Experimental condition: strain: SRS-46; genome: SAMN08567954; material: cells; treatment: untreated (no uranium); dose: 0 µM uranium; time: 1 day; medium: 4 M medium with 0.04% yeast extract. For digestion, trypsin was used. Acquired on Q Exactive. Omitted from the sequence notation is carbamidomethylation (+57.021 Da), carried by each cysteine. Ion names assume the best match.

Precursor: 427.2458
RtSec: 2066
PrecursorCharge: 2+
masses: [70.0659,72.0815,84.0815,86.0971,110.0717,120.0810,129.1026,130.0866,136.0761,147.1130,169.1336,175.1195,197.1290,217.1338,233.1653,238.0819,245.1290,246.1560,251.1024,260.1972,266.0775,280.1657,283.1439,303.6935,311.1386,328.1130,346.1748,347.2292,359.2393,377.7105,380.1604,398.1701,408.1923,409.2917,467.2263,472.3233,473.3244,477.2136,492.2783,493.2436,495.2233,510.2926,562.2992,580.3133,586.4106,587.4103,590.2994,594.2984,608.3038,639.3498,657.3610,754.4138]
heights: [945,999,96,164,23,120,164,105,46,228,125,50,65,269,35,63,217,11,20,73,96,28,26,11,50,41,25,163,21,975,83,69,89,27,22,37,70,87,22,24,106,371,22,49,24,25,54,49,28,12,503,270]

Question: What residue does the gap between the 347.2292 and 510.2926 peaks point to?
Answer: gap=163.0634; residue=tyrosine (Y); residue mass=163.0633

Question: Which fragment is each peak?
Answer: 147.1130 is y1; 260.1972 is y2; 347.2292 is y3; 510.2926 is y4; 657.3610 is y5; 754.4138 is y6; 377.7105 is y6²⁺; 197.1290 is b2; 594.2984 is b5; 129.1026 is y1-H2O; 130.0866 is y1-NH3; 492.2783 is y4-H2O; 639.3498 is y5-H2O; 169.1336 is a2; 217.1338 is int. PF-CO; 245.1290 is int. PF; 251.1024 is int. YS; 283.1439 is int. FY-CO; 311.1386 is int. FY; 380.1604 is int. FYS-H2O; 398.1701 is int. FYS; 408.1923 is int. PFY; 495.2233 is int. PFYS; 70.0659 is imm. P; 72.0815 is imm. V; 84.0815 is imm. K-NH3; 86.0971 is imm. L/I; 120.0810 is imm. F; 136.0761 is imm. Y

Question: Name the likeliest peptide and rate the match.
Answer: VPFYSLK, 99%

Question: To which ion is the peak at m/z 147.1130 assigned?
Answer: m/z: 147.1130 | Ion: y1 | Description: the last residue (K), charge 1+